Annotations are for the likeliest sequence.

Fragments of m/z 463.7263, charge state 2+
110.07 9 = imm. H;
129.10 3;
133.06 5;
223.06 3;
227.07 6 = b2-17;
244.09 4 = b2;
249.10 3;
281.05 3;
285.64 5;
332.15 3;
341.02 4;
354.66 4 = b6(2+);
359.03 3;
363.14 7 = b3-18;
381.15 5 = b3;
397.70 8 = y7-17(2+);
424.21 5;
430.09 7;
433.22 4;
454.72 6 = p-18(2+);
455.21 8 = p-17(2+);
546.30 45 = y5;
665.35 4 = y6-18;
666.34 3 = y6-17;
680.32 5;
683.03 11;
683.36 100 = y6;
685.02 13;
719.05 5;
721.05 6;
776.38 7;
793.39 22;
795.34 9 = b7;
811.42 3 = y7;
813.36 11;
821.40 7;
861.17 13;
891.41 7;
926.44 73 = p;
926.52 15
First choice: DQHGRNSL, probability 98%
Modified residues: none
Molecular formula: C36H59N15O14
Monoisotopic mass: 925.4366 Da
Matched intensity: 63%
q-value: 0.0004
Taxon: Homo sapiens
Stretches of unproven order: G4-N6

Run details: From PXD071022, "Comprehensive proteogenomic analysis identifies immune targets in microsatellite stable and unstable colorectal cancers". Sample organism: Homo sapiens. Conditions of this sample: material: primary tumor tissue (colon); clinical group: colorectal adenocarcinoma; extract: HLA class I peptides (W6/32 immunoprecipitation). Enzyme: none (no digestion step). The mass spectrometer used for acquisition was Orbitrap Ascend.